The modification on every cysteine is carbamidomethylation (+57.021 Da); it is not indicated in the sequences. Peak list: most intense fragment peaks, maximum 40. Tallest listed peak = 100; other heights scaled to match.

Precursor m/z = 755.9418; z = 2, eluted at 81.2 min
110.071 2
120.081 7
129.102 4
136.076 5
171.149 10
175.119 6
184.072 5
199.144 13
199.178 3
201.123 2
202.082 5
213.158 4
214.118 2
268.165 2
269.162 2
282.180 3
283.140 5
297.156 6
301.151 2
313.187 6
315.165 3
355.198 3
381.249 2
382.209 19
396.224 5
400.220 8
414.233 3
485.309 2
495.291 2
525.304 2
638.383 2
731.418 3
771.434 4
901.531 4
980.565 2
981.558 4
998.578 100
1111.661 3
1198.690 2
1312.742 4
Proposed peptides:
  VVNSIPGLSGLIWR (confidence 99%)
PTMs: none
Precursor mass error: +1.5 ppm
Intensity explained: 84%
Bond coverage: 7 of 13
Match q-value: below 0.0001
Protein's organism: Dreissena polymorpha
Stretches of unproven order: G7-L8, S9-W13
Peak labels: 175.119 -> y1; 731.418 -> y6; 901.531 -> y8; 998.578 -> y9; 1111.661 -> y10; 1198.690 -> y11; 1312.742 -> y12; 199.144 -> b2; 313.187 -> b3; 400.220 -> b4; 980.565 -> y9-H2O; 981.558 -> y9-NH3; 382.209 -> b4-H2O; 495.291 -> b5-H2O; 171.149 -> a2; 184.072 -> internal-NS-H2O; 201.123 -> internal-SI; 202.082 -> internal-NS; 214.118 -> internal-VN; 268.165 -> internal-IPG; 283.140 -> internal-VNS-H2O; 297.156 -> internal-NSI-H2O; 301.151 -> internal-VNS; 315.165 -> internal-NSI; 355.198 -> internal-SIPG; 381.249 -> internal-IPGL; 414.233 -> internal-VNSI; 525.304 -> internal-PGLSGL

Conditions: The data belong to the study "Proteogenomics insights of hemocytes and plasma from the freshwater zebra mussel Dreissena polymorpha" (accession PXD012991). The sample comes from Dreissena polymorpha. Enzymatic digestion was performed using trypsin. Measured on Q Exactive.